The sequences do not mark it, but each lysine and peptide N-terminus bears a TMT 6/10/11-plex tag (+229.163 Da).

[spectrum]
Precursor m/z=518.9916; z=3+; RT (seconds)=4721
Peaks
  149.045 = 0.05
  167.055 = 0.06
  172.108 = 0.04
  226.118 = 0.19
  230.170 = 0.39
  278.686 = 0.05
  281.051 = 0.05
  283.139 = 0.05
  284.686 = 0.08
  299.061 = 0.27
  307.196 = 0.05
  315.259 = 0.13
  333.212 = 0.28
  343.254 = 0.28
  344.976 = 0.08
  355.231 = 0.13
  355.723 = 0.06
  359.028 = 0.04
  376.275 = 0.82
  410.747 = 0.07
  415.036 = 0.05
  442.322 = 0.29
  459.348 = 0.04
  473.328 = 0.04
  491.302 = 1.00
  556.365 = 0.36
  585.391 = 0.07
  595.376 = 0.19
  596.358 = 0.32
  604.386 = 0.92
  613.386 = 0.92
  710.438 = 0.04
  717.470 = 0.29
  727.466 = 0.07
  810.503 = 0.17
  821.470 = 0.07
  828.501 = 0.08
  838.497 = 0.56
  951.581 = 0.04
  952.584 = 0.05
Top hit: IVNGPQILDK
Probability: 0.99
Runners-up: none
Elemental formula: C65[13C]8H125N15[15N]2O19
Theoretical neutral mass: 1553.9547 Da
Bond coverage: 9 of 9
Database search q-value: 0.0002
Observed mass: 1553.953 Da
Order not shown by the fragments: none
Identified fragments: 226.118: internal-PQ, 230.170: whole tag, 283.139: internal-GPQ, 315.259: a1, 343.254: b1, 355.231: internal-QIL, 376.275: y1, 442.322: b2, 491.302: y2, 556.365: b3, 585.391: a4, 595.376: b4-H2O, 596.358: b4-NH3, 604.386: y3, 613.386: b4, 710.438: b5, 717.470: y4, 810.503: a6, 821.470: b6-NH3, 828.501: y5-NH3, 838.497: b6, 951.581: b7, 952.584: b7 13C

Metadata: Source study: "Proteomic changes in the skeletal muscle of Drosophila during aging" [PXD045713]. Species: Drosophila melanogaster. Conditions of this sample: run type: fraction series; strain: w1118; material: thorax (skeletal muscle), male; mixed conditions: age 1 week and 8 weeks; fraction: 1. The sample was digested using trypsin. These are HCD spectra acquired on Orbitrap Fusion.